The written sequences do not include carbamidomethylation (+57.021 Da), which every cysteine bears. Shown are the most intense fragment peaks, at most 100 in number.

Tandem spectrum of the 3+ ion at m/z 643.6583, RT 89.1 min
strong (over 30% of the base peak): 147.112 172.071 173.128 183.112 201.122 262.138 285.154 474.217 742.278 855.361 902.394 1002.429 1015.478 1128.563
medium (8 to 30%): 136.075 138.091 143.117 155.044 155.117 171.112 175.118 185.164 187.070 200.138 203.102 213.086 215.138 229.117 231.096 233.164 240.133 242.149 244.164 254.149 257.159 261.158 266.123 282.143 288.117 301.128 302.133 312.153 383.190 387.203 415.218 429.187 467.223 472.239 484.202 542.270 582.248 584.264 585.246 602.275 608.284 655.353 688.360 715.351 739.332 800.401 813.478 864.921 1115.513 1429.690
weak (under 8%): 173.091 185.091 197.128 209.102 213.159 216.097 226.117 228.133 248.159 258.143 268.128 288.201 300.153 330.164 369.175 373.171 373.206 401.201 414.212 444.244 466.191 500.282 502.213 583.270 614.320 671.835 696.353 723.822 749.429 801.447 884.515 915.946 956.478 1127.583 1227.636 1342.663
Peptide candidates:
#1 VTEGLSDVILYHQPDDK, probability 99%
PTMs: none
Formula: C85H133N21O30
Calculated monoisotopic mass: 1927.9527 Da
Explained intensity: 43%
Backbone bonds with an ion: 13 of 16
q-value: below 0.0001
Protein: Synaptotagmin binding, cytoplasmic RNA interacting protein (SYNCRIP, A0A671U0E9)
Organism: Sparus aurata
Annotation: 147.112 (y1), 262.138 (y2), 474.217 (y4), 602.275 (y5), 739.332 (y6), 902.394 (y7), 1015.478 (y8), 1128.563 (y9), 1227.636 (y10), 614.320 (y10^2), 1342.663 (y11), 671.835 (y11^2), 1429.690 (y12), 715.351 (y12^2), 800.401 (y14^2), 864.921 (y15^2), 201.122 (b2), 330.164 (b3), 584.264 (y5-H2O), 585.246 (y5-NH3), 183.112 (b2-H2O), 312.153 (b3-H2O), 369.175 (b4-H2O), 173.128 (a2), 240.133 (internal-GLS-H2O), 258.143 (internal-GLS), 282.143 (internal-EGL-H2O), 288.117 (internal-TEG), 300.153 (internal-EGL), 302.133 (internal-SDV), 373.171 (internal-GLSD), 401.201 (internal-TEGL), 414.212 (internal-LYH), 415.218 (internal-LSDV), 429.187 (internal-YHQ), 542.270 (internal-LYHQ), 136.075 (imm. Y)
Probably mixed in: GNIFLCDYER [z=2] - 172.071 (b2), 175.118 (y1), 285.154 (b3), 467.223 (y3), 582.248 (y4), 742.278 (y5), 855.361 (y6), 1002.429 (y7), 1115.513 (y8)

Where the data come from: The sample comes from Sparus aurata. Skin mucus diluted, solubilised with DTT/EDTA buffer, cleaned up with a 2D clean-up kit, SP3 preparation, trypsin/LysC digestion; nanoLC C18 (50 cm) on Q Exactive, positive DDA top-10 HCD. Conditions of this sample: material: skin mucus; treatment: hypoxia. The proteins underwent trypsin digestion. The instrument used was Q Exactive.